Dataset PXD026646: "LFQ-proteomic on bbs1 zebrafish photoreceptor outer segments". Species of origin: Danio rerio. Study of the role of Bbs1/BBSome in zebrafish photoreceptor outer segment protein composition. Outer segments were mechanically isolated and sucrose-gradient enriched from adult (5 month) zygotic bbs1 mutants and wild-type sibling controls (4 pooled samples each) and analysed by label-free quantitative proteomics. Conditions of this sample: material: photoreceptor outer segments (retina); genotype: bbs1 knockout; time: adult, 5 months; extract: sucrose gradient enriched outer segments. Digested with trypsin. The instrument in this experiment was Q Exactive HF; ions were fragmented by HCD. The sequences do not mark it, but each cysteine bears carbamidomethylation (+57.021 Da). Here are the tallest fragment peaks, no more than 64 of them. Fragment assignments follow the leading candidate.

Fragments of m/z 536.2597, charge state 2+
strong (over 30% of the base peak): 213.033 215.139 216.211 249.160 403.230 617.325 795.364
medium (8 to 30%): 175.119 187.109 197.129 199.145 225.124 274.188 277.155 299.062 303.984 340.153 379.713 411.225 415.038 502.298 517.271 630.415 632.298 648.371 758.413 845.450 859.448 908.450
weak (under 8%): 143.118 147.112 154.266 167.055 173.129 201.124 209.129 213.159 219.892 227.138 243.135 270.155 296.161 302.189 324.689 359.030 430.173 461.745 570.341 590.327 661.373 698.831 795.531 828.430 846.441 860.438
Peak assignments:
mz,ion
795.364,y6+
249.160,a2+
403.230,y3+
517.271,y4+
175.119,y1+
632.298,y5+
908.450,y7+
277.155,b2+
What it could be: {"YIYDNVER": "almost certain, 99%"}
Formula: C48H70N12O16
Theoretical neutral mass: 1070.5033 Da
Matched intensity: 36%
Bond coverage: 6 of 7
Taxon: Danio rerio
Order not fixed by the main ion series: V6-E7